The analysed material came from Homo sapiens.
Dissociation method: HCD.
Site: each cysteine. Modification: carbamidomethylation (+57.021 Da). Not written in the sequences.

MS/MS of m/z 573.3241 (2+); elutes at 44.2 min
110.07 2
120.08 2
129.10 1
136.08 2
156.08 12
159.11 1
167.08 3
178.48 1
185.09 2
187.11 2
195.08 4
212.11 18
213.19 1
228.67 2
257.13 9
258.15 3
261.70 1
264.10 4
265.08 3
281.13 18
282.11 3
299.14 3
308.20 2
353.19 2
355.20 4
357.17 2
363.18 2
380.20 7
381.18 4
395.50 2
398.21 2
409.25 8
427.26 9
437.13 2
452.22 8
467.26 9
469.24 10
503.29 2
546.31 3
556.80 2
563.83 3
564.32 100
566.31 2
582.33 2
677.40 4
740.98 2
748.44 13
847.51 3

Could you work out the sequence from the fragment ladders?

The neutral mass calculated from the precursor m/z 573.3241 and charge 2+ is 1144.634 Da.

With water plus a proton (19.018) as the starting point, the y ladder from the C-terminus reads:
y1 156.08: +137.06 = H
y2 257.13: +101.05 = T
y4 467.26: +210.13 = a gap that fits L/I + P (order open)
y5 564.32: +97.06 = P
y6 677.40: +113.08 = L/I
y7 748.44: +71.04 = A
y8 847.51: +99.07 = V
Beyond the last y ion, up to the whole peptide (MH+): 298.13 = an unassigned stretch

b ladder, starting at 1.007 for a proton, read from the N-terminus:
b2 212.11: +211.10 = a gap that fits N + P (order open)
b3 299.14: +87.03 = S
b4 398.21: +99.07 = V
b5 469.24: +71.03 = A
b6 582.33: +113.09 = L/I

Partial sequence: {211.10}SVALP{210.13}TH. L stands for leucine or isoleucine, which have the same mass.

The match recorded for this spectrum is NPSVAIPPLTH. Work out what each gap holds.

NP accounts for the 211.10 gap (calc. 211.096).
PL accounts for the 210.13 gap (calc. 210.137).
The whole peptide comes to 1144.624 Da, against 1144.634 measured.

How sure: 99%
Fragment annotation:
110.07,immonium H
156.08,y1+
159.11,SV-CO internal
167.08,PS-H2O internal
185.09,PS internal
187.11,SV internal
195.08,b2-NH3+
212.11,b2+
257.13,y2+
258.15,SVA internal
281.13,b3-H2O+
282.11,b3-NH3+
299.14,b3+
308.20,IPP internal
355.20,PSVA internal
380.20,b4-H2O+
381.18,b4-NH3+
398.21,b4+
409.25,PPLT internal
452.22,b5-NH3+
467.26,y4+
469.24,b5+
546.31,y5-H2O+
564.32,y5+
582.33,b6+
677.40,y6+
748.44,y7+
847.51,y8+